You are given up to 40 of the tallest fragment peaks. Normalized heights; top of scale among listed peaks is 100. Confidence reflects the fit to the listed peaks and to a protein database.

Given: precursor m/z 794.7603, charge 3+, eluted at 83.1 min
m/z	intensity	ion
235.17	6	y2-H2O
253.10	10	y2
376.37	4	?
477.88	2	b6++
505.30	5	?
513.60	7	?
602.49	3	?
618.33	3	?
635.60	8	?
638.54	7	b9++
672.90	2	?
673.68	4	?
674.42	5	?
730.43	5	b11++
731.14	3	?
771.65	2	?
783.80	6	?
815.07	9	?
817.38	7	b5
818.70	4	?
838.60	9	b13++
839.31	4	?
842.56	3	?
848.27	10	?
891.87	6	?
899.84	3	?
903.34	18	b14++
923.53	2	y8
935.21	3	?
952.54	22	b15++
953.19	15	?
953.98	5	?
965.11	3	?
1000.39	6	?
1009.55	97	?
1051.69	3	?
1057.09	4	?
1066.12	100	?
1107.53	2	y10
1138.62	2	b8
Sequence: [+229.1629]-MEIVDHALHALTDEVIIPH
Estimated confidence: 99%
PTMs: a TMT 6/10/11-plex tag on the N-terminus
Elemental formula: C104[13C]4H173N26[15N]O31S
Calculated mass: 2381.2616 Da
Error: -1.1 ppm
Backbone bonds with an ion: 9 of 18
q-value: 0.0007
Observed mass: 2381.259 Da
Termini: one end was not made by the enzyme
Order not fixed by the main ion series: M1-D5, A7-L8, A10-L11, T12-D13, P18-H19

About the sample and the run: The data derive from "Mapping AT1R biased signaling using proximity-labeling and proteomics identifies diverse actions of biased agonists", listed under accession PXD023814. Sample organism: Homo sapiens. Recorded for this sample: material: cells (streptavidin-enriched proximity-labeled proteins); genotype: doxycycline-inducible AT1R-APEX overexpression; extract: biotin-streptavidin enrichment; method: TMT multiplexed labeling, Orbitrap. Peptides were produced with trypsin as the protease. Fragmentation technique: CID. Fragments were measured at unit resolution, so match them within 0.5 m/z.